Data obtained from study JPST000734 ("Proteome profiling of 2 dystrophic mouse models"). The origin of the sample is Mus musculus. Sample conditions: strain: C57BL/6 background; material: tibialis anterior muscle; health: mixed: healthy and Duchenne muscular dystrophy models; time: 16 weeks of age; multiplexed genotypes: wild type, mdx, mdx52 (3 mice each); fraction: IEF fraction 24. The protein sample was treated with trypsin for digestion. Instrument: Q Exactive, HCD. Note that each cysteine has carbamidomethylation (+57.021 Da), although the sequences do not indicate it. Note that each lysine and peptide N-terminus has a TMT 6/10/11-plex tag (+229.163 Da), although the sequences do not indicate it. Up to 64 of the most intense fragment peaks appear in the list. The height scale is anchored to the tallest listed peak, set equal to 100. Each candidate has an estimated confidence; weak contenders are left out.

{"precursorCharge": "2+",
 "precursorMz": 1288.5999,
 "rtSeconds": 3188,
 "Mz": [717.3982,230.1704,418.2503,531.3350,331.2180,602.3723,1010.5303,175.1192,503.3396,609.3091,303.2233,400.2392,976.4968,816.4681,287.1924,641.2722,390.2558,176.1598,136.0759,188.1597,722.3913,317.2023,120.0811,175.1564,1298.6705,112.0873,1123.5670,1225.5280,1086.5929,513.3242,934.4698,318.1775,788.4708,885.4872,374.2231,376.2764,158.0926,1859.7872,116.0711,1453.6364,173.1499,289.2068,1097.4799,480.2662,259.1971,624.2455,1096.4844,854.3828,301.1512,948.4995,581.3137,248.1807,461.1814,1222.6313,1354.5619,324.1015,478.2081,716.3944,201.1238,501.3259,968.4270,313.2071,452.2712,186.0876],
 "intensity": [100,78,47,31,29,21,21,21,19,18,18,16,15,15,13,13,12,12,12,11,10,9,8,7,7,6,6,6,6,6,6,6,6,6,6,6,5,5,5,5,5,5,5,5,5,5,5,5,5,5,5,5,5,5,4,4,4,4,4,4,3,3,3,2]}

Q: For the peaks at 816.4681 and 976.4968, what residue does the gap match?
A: The match is cysteine (C) with carbamidomethylation: gap 160.0287, residue mass 160.0306.

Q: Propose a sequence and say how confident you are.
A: TSLADVCFVEEQNNVYCE(me)R
Confidence in the match: 90%
Runners-up: none close

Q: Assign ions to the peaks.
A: 112.09 imm R-NH3 | 120.08 imm F | 136.08 imm Y | 158.09 y1-NH3 | 175.12 y1 | 201.12 int(SL) | 230.17 whole tag | 301.15 y2-NH3 | 303.22 a1 | 318.18 y2 | 324.10 int(YC) | 331.22 b1 | 390.26 a2 | 400.24 b2-H2O | 418.25 b2 | 461.18 y3-NH3 | 478.21 y3 | 503.34 a3 | 513.32 b3-H2O | 531.34 b3 | 602.37 b4 | 624.25 y4-NH3 | 641.27 y4 | 717.40 b5 | 788.47 a6 | 816.47 b6 | 854.38 y6 | 948.50 a7 | 968.43 y7 | 976.50 b7 | 1096.48 y8 | 1097.48 y8 isotope | 1123.57 b8 | 1222.63 b9 | 1225.53 y9 | 1354.56 y10 | 1453.64 y11

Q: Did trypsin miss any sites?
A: None present.

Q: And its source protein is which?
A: LIM domain-binding protein 3 (Ldb3, Q9JKS4), residues 578 to 596.